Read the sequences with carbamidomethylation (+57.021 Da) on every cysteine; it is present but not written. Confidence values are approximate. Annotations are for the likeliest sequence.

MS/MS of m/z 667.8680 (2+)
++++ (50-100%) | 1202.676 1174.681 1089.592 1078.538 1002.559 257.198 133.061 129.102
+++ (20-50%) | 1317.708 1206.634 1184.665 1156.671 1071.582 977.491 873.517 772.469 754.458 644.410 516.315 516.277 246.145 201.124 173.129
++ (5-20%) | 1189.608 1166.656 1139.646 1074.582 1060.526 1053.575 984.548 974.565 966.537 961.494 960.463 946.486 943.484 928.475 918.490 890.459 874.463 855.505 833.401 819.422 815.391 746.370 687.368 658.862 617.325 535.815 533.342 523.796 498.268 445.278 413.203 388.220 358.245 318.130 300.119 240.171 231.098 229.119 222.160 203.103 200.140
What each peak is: 133.06 is y1 | 173.13 is internal SL-CO | 200.14 is internal AK | 201.12 is internal SL | 203.10 is internal TE-CO | 229.12 is y2-NH3 | 231.10 is internal TE | 240.17 is b2-NH3 | 246.15 is y2 | 257.20 is b2 | 300.12 is internal TES-H2O | 318.13 is internal TES | 358.25 is b3 | 388.22 is internal KTSA | 445.28 is b4 | 516.32 is b5 | 644.41 is b6 | 658.86 is parent-H2O 2+ | 754.46 is b7-H2O | 772.47 is b7 | 819.42 is y7 | 855.51 is b8-H2O | 873.52 is b8 | 890.46 is y8 | 960.46 is y9-NH3 | 974.57 is a9 | 977.49 is y9 | 984.55 is b9-H2O | 1002.56 is b9 | 1060.53 is y10-H2O | 1071.58 is b10-H2O | 1078.54 is y10 | 1089.59 is b10 | 1174.68 is a11 | 1184.67 is b11-H2O | 1189.61 is y11-NH3 | 1202.68 is b11 | 1206.63 is y11
Best hit: KKTSAKQTESLN, 0.99
Modified residues: none | Calculated mass: 1333.7201 Da | Intensity explained: 70% | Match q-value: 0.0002 | Species: Caenorhabditis elegans | Termini: one end was not made by the enzyme | Order taken from the database: none

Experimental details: The sample was taken from Caenorhabditis elegans. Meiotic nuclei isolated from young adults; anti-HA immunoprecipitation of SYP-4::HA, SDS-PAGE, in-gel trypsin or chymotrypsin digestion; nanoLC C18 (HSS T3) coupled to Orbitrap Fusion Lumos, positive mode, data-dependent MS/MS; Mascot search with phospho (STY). The sample: strain: syp-4::ha(ie29); gfp::cosa-1(meIs8); genotype: HA-tagged SYP-4, GFP-tagged COSA-1; material: meiotic nuclei from germline; time: young adult (48 hours after L1); medium: peptone-enriched nematode growth medium with E. coli OP50; treatment: bait: anti-HA antibody (SYP-4::HA); extract: anti-HA immunoprecipitation, in-gel digestion. Proteins were cut into peptides with chymotrypsin.